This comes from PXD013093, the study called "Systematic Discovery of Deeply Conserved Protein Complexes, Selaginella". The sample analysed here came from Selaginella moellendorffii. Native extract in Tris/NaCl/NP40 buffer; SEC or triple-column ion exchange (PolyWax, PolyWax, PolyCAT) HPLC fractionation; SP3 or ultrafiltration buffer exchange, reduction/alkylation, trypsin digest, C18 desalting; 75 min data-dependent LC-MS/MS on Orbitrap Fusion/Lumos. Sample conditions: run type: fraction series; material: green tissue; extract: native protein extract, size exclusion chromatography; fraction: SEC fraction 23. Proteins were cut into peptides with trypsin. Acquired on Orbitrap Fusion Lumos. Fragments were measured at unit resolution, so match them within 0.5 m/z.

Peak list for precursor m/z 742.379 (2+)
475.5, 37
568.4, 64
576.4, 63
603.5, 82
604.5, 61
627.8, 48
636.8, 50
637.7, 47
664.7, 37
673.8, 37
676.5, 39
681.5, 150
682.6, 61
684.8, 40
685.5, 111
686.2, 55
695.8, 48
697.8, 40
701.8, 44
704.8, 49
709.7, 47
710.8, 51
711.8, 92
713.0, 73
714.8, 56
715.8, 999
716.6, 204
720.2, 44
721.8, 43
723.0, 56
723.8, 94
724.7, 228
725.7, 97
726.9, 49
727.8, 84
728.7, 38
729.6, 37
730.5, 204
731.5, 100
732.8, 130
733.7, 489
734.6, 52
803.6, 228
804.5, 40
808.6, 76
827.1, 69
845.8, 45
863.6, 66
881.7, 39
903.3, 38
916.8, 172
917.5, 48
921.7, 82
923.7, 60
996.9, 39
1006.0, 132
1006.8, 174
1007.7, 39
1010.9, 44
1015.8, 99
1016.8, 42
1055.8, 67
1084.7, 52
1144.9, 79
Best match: NPQEVLSLQDNAR [firm]
Modifications: none; Calculated monoisotopic mass: 1482.7427 Da; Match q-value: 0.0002
Ions assigned: {"parent-H2O++": 733.7, "y7": 803.6, "y6": 716.6, "y8": 916.8, "b6": 681.5, "y12++": 685.5, "y9": 1015.8, "y5": 603.5, "y10": 1144.9, "b8-H2O": 863.6, "b5": 568.4, "b6 isotope": 682.6, "y9 isotope": 1016.8, "y7 isotope": 804.5, "b8": 881.7, "y4": 475.5}